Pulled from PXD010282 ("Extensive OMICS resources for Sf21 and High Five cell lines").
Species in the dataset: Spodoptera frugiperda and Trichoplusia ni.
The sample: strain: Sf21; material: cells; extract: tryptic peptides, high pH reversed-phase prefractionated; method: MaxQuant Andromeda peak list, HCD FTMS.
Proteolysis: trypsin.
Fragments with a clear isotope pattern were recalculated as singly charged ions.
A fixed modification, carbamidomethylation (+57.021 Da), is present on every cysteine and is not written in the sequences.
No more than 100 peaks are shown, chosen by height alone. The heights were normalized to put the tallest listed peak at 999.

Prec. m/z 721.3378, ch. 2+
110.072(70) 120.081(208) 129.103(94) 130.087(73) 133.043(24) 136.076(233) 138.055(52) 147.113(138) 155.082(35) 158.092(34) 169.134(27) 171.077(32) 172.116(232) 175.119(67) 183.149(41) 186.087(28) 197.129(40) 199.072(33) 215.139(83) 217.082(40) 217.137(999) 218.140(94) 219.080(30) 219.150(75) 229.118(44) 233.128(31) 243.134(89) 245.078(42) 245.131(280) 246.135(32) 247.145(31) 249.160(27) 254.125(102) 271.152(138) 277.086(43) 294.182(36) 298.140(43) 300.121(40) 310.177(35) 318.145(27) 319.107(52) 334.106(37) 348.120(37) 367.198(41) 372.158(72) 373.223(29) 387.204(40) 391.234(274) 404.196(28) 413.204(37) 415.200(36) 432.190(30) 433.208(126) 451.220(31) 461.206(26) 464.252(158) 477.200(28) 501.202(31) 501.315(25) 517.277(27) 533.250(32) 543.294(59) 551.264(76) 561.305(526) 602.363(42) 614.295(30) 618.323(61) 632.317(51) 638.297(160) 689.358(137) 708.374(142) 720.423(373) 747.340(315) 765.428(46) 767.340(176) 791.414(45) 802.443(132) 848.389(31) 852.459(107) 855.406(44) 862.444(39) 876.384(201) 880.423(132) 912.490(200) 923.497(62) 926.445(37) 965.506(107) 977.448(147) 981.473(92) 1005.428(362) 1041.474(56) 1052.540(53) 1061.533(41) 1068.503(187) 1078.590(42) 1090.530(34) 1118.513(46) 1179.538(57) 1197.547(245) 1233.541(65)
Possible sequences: {"MIESTIESCPFK": 0.99}
Mods: only the fixed ones
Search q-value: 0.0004
Residues the ladder does not order: M1-I2
Ions assigned:
m/z 120.081: imm. F
m/z 129.103: y1-H2O
m/z 130.087: y1-NH3
m/z 133.043: imm. C(cam)
m/z 147.113: y1
m/z 217.137: a2
m/z 218.140: a2 isotope
m/z 245.131: b2
m/z 246.135: b2 isotope
m/z 294.182: y2
m/z 373.223: y3-H2O
m/z 391.234: y3
m/z 433.208: a4
m/z 461.206: b4
m/z 551.264: y4
m/z 638.297: y5
m/z 767.340: y6
m/z 880.423: y7
m/z 981.473: y8
m/z 1068.503: y9
m/z 1179.538: y10-H2O
m/z 1197.547: y10